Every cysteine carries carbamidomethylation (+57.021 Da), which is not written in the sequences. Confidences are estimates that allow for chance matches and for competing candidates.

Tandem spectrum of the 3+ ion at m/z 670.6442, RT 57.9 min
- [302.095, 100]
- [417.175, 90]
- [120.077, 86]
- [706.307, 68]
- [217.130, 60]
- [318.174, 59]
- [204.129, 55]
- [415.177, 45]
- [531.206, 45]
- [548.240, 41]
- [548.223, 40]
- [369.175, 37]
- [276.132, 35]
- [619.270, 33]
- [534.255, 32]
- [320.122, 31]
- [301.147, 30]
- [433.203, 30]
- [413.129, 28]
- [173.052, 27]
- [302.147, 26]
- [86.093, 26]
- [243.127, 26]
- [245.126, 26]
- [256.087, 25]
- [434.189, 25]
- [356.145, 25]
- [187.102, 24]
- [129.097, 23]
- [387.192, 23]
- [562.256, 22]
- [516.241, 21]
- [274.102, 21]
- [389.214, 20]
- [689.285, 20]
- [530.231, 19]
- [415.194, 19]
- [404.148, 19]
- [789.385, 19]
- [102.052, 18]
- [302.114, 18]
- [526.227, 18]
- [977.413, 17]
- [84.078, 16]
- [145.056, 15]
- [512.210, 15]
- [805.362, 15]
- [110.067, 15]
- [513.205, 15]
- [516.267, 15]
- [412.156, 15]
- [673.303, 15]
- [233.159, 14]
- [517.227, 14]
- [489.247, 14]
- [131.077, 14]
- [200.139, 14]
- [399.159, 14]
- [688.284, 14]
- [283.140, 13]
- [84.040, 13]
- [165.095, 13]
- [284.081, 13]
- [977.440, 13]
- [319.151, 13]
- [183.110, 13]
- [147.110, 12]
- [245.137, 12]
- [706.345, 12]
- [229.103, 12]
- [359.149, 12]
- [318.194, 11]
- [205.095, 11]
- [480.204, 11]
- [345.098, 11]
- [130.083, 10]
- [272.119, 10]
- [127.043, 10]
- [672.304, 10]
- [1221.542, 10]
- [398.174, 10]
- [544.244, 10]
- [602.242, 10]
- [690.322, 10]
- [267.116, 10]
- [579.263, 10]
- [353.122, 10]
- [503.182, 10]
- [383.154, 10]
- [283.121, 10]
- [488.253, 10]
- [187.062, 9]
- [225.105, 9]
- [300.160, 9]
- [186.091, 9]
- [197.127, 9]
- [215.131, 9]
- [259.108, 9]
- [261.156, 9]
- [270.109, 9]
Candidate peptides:
1. N(+0.98)GELFQVPFGDVSANDDGK [very high, 98%]
Calculated mass: 2008.9014 Da | Mass error: +4.7 ppm | Share of listed intensity explained: 63% | Backbone bonds with an ion: 15 of 18 | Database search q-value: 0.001 | Measured neutral mass: 2008.911 Da | Order not shown by the fragments: N1-G2, P8-F9, G10-D11
Assignments:
m/z 84.078: imm. K-NH3
m/z 86.093: imm. L/I
m/z 102.052: imm. E
m/z 120.077: imm. F
m/z 130.083: y1-NH3+
m/z 145.056: a2+
m/z 147.110: y1+
m/z 173.052: b2+
m/z 187.102: y2-NH3+
m/z 197.127: internal VP
m/z 204.129: y2+
m/z 205.095: internal FG
m/z 217.130: internal PF-CO
m/z 233.159: internal LF-CO
m/z 245.126: internal PF
m/z 261.156: internal LF
m/z 272.119: internal GDV
m/z 274.102: a3+
m/z 276.132: internal FQ
m/z 284.081: b3-H2O+
m/z 301.147: y3-H2O+
m/z 302.095: b3+
m/z 302.147: y3-NH3+
m/z 319.151: y3+
m/z 320.122: internal FGD
m/z 345.098: internal NDD
m/z 359.149: internal GDVS
m/z 389.214: internal LFQ
m/z 415.177: b4+
m/z 417.175: y4-NH3+
m/z 434.189: y4+
m/z 480.204: y10-H2O++
m/z 516.241: internal PFGDV
m/z 530.231: y5-H2O+
m/z 531.206: y5-NH3+
m/z 534.255: a5+
m/z 544.244: b5-H2O+
m/z 548.223: y5+
m/z 562.256: b5+
m/z 602.242: y6-NH3+
m/z 619.270: y6+
m/z 672.304: b6-H2O+
m/z 673.303: b6-NH3+
m/z 688.284: y7-H2O+
m/z 689.285: y7-NH3+
m/z 690.322: b6+
m/z 706.307: y7+
m/z 789.385: b7+
m/z 805.362: y8+
m/z 977.413: y10+
m/z 1221.542: y12+

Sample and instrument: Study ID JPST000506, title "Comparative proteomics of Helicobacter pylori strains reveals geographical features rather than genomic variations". Recorded for this sample: organism: Helicobacter pylori. The proteins underwent trypsin digestion.